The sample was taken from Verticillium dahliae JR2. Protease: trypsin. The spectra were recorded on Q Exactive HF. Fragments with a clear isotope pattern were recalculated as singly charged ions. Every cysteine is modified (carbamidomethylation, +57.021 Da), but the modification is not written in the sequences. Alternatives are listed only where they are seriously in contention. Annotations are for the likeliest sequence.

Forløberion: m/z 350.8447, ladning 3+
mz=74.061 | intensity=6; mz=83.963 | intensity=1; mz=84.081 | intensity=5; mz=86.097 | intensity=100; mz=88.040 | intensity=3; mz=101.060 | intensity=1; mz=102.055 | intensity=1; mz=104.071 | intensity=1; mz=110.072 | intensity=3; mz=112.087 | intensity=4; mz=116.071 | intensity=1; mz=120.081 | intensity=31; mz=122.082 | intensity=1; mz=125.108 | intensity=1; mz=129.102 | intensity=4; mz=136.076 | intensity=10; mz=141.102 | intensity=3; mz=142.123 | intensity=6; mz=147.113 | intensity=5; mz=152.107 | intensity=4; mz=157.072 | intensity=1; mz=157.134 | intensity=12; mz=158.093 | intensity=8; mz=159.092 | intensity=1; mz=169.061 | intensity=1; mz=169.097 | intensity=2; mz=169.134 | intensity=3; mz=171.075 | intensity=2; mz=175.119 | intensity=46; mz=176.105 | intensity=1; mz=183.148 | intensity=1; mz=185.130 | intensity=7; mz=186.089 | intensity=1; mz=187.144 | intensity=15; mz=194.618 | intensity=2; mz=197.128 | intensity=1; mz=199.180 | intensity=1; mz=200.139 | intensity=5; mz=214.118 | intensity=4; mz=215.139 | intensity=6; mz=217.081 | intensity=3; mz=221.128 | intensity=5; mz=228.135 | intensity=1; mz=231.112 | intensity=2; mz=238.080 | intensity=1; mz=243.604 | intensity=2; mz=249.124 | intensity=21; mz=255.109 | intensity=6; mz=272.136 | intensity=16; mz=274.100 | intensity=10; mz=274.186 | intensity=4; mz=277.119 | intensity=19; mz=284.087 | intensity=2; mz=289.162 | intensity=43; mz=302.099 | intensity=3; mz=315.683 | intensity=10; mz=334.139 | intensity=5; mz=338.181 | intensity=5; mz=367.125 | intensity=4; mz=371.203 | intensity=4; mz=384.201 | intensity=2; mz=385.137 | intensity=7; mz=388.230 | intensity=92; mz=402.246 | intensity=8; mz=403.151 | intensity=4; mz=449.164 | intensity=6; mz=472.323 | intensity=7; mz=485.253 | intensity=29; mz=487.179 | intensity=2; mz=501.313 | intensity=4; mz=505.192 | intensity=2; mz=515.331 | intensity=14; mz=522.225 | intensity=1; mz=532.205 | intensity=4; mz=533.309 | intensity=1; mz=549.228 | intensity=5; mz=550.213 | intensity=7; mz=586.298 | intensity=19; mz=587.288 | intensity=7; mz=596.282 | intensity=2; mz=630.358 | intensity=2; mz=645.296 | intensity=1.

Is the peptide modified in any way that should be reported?
The answer is no.

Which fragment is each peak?
175.119 = y1, 289.162 = y2, 388.230 = y3, 194.618 = y3++, 501.313 = y4, 277.119 = b2, 334.139 = b3, 449.164 = b4, 550.213 = b5, 158.093 = y1-NH3, 272.136 = y2-NH3, 371.203 = y3-NH3, 532.205 = b5-H2O, 249.124 = a2, 187.144 = internal TL-CO, 197.128 = internal TL-H2O, 214.118 = internal VN, 215.139 = internal TL, 217.081 = internal DT, 274.100 = internal GDT, 284.087 = internal EGD-H2O, 302.099 = internal EGD, 74.061 = immonium T, 86.097 = immonium L/I, 88.040 = immonium D, 102.055 = immonium E, 112.087 = immonium R-NH3, 120.081 = immonium F

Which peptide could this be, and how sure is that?
  FEGDTLVNR [very strong, 99%]

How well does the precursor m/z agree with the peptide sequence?
The computed m/z is 350.8453; the error is therefore -1.8 ppm.

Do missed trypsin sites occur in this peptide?
There are none.